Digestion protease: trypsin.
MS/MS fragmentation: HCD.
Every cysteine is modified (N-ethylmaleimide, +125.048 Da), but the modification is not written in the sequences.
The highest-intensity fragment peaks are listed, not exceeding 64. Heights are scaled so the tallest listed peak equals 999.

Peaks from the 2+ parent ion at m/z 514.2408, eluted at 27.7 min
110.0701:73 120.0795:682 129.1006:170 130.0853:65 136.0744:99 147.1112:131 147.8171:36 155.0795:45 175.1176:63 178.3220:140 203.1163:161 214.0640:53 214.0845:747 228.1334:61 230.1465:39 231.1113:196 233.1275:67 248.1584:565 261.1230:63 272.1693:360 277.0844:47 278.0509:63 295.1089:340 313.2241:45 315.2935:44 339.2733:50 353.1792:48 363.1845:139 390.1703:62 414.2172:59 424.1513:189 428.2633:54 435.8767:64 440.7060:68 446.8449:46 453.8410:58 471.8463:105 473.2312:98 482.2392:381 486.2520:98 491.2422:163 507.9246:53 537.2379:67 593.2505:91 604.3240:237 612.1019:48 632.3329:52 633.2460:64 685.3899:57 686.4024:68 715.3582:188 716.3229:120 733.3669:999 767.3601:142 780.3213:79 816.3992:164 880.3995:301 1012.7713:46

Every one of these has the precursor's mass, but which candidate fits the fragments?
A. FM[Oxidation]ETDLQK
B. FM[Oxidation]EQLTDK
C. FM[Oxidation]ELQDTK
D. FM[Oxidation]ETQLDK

Choose C, FM[Oxidation]ELQDTK. b and y ions matched to peaks: 7 for A, 8 for B, 12 for C and 7 for D.

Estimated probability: 0.99
Ions assigned: y1 = 147.1112, y2 = 248.1584, y3 = 363.1845, y4 = 491.2422, y5 = 604.3240, y6 = 733.3669, y7 = 880.3995, y7 2+ = 440.7060, b2 = 295.1089, b3 = 424.1513, b4 = 537.2379, b6 = 780.3213, y1-H2O = 129.1006, y1-NH3 = 130.0853, y2-H2O = 230.1465, y4-H2O = 473.2312, y6-H2O = 715.3582, y7-CH4SO = 816.3992, b2-CH4SO = 231.1113, b6-CH4SO = 716.3229, prec-CH4SO 2+ = 482.2392, internal M[Oxidation]E = 277.0844, immonium F = 120.0795